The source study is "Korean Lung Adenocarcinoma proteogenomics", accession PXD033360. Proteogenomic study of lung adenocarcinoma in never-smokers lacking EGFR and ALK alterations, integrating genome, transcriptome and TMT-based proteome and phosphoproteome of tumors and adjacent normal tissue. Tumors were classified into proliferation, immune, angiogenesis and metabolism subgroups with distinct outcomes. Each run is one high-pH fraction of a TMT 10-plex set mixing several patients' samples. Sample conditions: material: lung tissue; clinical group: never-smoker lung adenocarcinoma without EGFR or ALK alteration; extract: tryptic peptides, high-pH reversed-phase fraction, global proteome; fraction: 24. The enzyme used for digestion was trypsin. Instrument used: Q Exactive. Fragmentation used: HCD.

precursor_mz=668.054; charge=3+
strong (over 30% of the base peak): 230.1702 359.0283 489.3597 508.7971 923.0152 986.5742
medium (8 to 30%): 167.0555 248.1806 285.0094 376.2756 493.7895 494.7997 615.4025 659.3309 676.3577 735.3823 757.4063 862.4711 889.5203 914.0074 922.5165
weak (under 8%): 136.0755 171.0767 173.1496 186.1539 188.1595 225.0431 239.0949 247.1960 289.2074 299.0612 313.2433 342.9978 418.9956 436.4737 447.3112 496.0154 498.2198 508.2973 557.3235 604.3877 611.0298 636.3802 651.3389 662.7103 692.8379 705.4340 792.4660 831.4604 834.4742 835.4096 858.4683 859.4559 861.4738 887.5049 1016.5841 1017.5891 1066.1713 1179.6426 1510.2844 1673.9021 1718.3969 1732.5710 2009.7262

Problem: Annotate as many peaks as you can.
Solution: tag ion = 230.1702, a(1) = 289.2074, y(1) = 376.2756, y(2) = 489.3597, y(7)²⁺ = 493.7895, int(PPSTD) = 498.2198, b(6)²⁺ = 508.7971, b(7)²⁺ = 557.3235, y(3) = 604.3877, b(5) = 659.3309, y(4) = 705.4340, b(11)²⁺ = 757.4063, y(5) = 792.4660, y(12)-H2O²⁺ = 834.4742, y(6) = 889.5203, y(7) = 986.5742, b(6) = 1016.5841, b(6) isotope = 1017.5891

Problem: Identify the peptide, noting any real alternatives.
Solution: (+229.16)-SGNGNK(+229.16)PPSTDLK(+229.16) (near certain, 99%)

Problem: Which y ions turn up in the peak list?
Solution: y1, y2, y3, y4, y5, y6 and y7.

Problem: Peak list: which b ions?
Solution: b5, b6, b7 and b11.

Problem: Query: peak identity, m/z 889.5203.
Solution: Ion y(6) is the peak at m/z 889.5203: the last 6 residues (PSTDLK), charge 1+.

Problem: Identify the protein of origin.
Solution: Ras-related protein Rab-13 (RAB13, P51153), residues 178 to 190.